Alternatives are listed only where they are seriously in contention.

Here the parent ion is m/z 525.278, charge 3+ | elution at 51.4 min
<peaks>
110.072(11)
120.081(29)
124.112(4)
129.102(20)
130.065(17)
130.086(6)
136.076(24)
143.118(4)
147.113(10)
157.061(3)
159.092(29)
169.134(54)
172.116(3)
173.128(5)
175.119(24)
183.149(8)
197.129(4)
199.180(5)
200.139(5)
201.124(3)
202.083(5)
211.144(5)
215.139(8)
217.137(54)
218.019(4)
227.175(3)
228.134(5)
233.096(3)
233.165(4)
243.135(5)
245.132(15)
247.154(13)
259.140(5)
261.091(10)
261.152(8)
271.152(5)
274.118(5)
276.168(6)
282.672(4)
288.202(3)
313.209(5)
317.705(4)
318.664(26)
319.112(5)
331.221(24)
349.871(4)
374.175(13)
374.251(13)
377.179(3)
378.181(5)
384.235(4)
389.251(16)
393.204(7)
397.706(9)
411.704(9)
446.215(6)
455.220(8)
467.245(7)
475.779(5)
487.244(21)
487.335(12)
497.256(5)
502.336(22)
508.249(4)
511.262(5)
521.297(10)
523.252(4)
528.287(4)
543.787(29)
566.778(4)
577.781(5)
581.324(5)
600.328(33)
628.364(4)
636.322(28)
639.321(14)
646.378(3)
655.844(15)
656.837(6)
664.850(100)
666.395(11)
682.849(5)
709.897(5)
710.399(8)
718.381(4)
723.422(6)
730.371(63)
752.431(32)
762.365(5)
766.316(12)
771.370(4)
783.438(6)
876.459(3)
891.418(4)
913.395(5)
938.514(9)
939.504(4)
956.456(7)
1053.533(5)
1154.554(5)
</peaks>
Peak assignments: {"110.07": "immonium H", "136.08": "immonium Y", "159.09": "immonium W", "175.12": "y1+", "259.14": "y2-NH3+", "261.15": "b4++", "271.15": "b2+", "276.17": "y2+", "318.66": "b5++", "384.24": "b3+", "389.25": "y3+", "411.70": "b6++", "446.22": "b7-H2O++", "455.22": "b7++", "502.34": "y4+", "521.30": "b4+", "636.32": "b5+", "752.43": "y6+", "891.42": "b7-H2O+", "938.51": "y7+", "1053.53": "y8+"}
What it could be:
#1 NRIHDWSYLITR - 99%
Elemental formula: C71H108N22O19; Explained intensity: 25%; Bonds covered: 10 of 11; From protein: Cullin-7 (Cul7, Q8VE73); Protein positions: 1101-1112

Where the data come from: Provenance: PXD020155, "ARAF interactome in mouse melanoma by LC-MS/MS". The biological material was derived from Mus musculus. Experimental condition: strain: NRAS-mutated mouse melanoma cells; material: cultured melanoma cells; medium: HAM F-12 with 10% fetal bovine serum; extract: anti-ARAF immunoprecipitation, on-bead tryptic digest. The proteins had been digested by trypsin. Spectra were acquired by HCD fragmentation; the instrument was Q Exactive HF-X.